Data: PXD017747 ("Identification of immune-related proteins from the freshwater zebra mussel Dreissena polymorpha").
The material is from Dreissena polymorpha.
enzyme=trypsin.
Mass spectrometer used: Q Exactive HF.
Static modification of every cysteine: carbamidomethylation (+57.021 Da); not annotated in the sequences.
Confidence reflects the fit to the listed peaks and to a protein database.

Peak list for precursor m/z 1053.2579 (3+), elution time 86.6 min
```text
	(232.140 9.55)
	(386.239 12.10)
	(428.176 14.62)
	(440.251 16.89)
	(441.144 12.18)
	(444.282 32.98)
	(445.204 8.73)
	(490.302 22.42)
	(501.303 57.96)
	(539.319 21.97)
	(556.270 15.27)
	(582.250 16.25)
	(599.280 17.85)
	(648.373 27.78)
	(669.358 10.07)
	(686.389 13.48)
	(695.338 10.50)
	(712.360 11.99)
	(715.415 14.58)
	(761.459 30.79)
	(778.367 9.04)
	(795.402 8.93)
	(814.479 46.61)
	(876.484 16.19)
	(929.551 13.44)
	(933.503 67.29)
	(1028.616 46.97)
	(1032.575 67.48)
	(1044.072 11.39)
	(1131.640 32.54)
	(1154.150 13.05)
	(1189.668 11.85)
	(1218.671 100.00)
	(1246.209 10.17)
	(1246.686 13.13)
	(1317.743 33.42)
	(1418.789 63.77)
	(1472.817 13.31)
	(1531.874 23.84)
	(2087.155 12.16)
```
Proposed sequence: TIKFPTAGLVPDSQK(carb)ITVSVVGDLFGPSLK 0.40
Fragment assignments:
int K(carb)IT 386.239
int PDSQ 428.176
int PTAGL 440.251
y4 444.282
b4 490.302
y5 501.303
int PTAGLV 539.319
int PDSQK(carb) 599.280
y6 648.373
int PDSQK(carb)I 712.360
y7 761.459
y8 876.484
b9 929.551
y9 933.503
b10 1028.616
y10 1032.575
y11 1131.640
y12 1218.671
b24-H2O(2+) 1246.686
y13 1317.743
y14 1418.789
y15 1531.874